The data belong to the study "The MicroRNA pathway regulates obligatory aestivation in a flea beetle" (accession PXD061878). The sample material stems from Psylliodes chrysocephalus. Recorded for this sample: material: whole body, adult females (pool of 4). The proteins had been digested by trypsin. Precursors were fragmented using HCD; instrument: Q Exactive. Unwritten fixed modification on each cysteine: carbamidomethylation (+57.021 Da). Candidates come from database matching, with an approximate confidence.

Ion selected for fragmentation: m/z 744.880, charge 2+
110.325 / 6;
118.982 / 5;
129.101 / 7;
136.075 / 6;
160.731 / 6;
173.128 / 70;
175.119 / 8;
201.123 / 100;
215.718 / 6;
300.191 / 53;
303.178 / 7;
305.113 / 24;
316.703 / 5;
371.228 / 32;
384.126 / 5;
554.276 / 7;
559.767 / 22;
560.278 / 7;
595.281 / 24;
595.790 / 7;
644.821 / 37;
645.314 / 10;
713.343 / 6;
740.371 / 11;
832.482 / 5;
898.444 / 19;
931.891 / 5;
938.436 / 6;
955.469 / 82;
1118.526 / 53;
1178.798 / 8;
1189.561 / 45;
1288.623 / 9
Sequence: TVVAYGGTSVNHQR
ID confidence: firm
Mods: none; Elemental formula: C63H101N21O21; Theoretical neutral mass: 1487.7481 Da; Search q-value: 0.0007; Source protein: RNA helicase (PSYICH_LOCUS15060, A0A9P0D6S9); Location: 362-375; Measured neutral mass: 1487.745 Da
Assigned peaks:
175.12 → y1
303.18 → y2
554.28 → y4
740.37 → y6
898.44 → y8
955.47 → y9
1118.53 → y10
559.77 → y10 2+
1189.56 → y11
595.28 → y11 2+
1288.62 → y12
644.82 → y12 2+
201.12 → b2
300.19 → b3
371.23 → b4
938.44 → y9-NH3
173.13 → a2
136.08 → Imm-Y